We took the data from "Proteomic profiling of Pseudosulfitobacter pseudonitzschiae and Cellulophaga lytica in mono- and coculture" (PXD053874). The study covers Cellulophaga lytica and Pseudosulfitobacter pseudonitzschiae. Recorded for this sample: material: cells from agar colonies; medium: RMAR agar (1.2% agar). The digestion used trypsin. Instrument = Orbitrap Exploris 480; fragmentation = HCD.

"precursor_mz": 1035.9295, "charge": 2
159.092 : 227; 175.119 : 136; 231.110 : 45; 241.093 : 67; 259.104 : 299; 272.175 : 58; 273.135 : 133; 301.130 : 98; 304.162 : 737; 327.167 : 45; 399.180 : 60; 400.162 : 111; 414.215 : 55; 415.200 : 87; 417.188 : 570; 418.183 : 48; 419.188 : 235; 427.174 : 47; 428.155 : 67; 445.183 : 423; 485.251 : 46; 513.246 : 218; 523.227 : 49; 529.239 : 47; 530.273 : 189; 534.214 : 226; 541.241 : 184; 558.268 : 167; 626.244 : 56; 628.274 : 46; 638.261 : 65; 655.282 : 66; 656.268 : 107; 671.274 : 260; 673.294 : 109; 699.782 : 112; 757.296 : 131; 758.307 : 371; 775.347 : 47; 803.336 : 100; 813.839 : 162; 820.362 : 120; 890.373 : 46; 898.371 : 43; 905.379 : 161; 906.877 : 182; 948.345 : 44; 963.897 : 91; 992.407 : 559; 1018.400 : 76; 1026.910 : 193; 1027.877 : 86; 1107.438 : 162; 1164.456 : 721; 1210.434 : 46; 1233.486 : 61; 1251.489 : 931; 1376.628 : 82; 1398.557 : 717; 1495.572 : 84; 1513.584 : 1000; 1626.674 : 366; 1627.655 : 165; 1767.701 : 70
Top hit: GSNWLDFSGDSFSHDDER
ID confidence: almost certain
Mods: none; Chemical formula: C88H119N25O34; Calculated monoisotopic mass: 2069.8351 Da; Mass error: +4.5 ppm; Intensity explained: 88%; Bonds covered: 16 of 17; Species: Cellulophaga lytica; Stretches of unproven order: G1-S2
Peak identities: y13 = 1513.58; y11 = 1251.49; y2 = 304.16; y10 = 1164.46; y12 = 1398.56; a4 = 417.19; y8 = 992.41; b4 = 445.18; y6 = 758.31; y14 = 1626.67; b3 = 259.10; y5 = 671.27; y3 = 419.19; Imm-W = 159.09; y4 = 534.21; a5 = 530.27; b5-NH3 = 541.24; y15 2+ = 906.88; b5 = 558.27; y9 = 1107.44; y14 2+ = 813.84; y7 = 905.38; y1 = 175.12; internal-NW-CO = 273.14; y13 2+ = 757.30; b7 = 820.36; y12 2+ = 699.78; b6 = 673.29; b6-NH3 = 656.27; b7-NH3 = 803.34; internal-NW = 301.13; y16 2+ = 963.90; internal-WLD = 415.20; y13-H2O = 1495.57; b16 = 1767.70; b3-H2O = 241.09; b4-NH3 = 428.16; b6-H2O = 655.28; y11-H2O = 1233.49; y11 2+ = 626.24; internal-NWL = 414.22; internal-NWLD = 529.24; b4-H2O = 427.17; b8-NH3 = 890.37; a3 = 231.11; y15-NH3 2+ = 898.37